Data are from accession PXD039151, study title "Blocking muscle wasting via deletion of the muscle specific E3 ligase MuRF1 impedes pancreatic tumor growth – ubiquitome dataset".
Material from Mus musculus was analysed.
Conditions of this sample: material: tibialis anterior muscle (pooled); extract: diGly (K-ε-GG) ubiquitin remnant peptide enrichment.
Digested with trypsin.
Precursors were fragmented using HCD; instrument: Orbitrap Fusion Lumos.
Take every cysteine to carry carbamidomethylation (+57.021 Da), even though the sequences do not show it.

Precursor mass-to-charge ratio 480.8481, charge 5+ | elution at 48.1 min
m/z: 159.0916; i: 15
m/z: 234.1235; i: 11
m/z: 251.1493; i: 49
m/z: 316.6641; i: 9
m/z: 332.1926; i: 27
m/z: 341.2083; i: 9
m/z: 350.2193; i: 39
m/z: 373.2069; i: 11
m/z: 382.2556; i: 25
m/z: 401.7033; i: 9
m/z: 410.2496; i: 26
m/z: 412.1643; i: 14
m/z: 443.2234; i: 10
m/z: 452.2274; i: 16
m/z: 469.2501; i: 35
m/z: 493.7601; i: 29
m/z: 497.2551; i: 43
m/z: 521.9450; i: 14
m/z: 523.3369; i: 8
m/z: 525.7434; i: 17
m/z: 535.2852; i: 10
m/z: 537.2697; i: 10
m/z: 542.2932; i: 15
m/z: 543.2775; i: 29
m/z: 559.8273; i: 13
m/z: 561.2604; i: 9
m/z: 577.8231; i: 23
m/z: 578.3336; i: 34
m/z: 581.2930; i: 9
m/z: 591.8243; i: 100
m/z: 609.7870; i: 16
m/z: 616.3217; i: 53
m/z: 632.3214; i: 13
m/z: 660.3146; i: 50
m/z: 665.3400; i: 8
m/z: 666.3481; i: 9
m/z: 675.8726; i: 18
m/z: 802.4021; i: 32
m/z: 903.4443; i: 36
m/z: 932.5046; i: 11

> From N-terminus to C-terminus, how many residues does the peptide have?
20 residues.

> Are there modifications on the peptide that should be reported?
Yep: oxidation on M4 and oxidation on M13.

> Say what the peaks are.
y3 at 332.1926, y4 at 469.2501, y5 at 616.3217, y6 at 802.4021, y6++ at 401.7033, y7 at 903.4443, y7++ at 452.2274, y8++ at 525.7434, y9++ at 561.2604, y10++ at 609.7870, y14+++ at 543.2775, b2 at 251.1493, b3 at 350.2193, b4 at 497.2551, b5 at 660.3146, b8++ at 493.7601, b9++ at 542.2932, b10++ at 591.8243, b12++ at 675.8726, y7-H2O++ at 443.2234, a5 at 632.3214, internal GRPV at 410.2496, immonium W at 159.0916

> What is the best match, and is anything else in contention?
LHVM[+15.9949]YIGRPVPAM[+15.9949]TWFHGQK
Confidence: 0.99

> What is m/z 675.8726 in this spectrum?
The peak at m/z 675.8726 is the ion b12++, which here means the first 12 residues (LHVMYIGRPVPA), charge 2+.